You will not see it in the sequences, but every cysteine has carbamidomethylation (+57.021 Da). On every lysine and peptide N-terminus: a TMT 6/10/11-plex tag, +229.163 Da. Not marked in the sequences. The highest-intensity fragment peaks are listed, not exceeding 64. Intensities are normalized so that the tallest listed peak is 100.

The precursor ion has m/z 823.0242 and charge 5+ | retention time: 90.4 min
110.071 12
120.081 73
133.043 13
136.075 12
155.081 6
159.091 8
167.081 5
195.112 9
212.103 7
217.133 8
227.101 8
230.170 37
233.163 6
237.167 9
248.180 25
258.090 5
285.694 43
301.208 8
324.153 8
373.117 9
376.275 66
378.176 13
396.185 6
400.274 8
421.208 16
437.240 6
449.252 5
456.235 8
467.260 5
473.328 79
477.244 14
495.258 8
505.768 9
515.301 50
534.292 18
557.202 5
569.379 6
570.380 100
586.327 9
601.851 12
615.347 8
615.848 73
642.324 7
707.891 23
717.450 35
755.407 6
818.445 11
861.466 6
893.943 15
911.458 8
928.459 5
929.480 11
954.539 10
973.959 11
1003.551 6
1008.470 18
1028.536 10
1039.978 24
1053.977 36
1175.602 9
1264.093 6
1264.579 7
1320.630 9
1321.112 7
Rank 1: AVDPTCKPSPCDCCPPPELPGGPSVFIFPPK
Estimated confidence: very strong
Formula: C176[13C]12H291N40[15N]3O51S4 | Precursor mass error: +3.7 ppm | Share of listed intensity explained: 72% | Bond coverage: 13 of 30 | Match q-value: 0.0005 | From protein: Ig-like domain-containing protein (A0A3Q1M3L6) | Neutral mass: 4110.085 Da | Residues whose order the peaks leave open: P4-K7, P8-S9, P10-D12, P16-I27
Peak annotations:
570.380 y3
473.328 y2
615.848 b7^2
120.081 imm. F
376.275 y1
515.301 b3
285.694 y3^2
230.170 cleaved tag
1053.977 b14^2
717.450 y4
707.891 b9^2
534.292 int. PPPEL
421.208 int. PPPE
893.943 b12^2
133.043 imm. C(cam)
973.959 b13^2
954.539 y16^2
373.117 int. PCD
195.112 int. PP
237.167 y2^2
615.347 int. CKP
495.258 int. PGGPSV
301.208 b1
324.153 int. PPE
400.274 b2
227.101 int. PE
212.103 int. PGG
437.240 int. PPEL
396.185 int. PGGPS
155.081 int. PG
258.090 int. PC
557.202 int. PSPCD

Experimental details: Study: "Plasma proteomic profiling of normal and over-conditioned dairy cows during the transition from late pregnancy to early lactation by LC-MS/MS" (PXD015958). The material is from Bos taurus. Digestion enzyme: trypsin. The instrument in this experiment was Q Exactive Plus.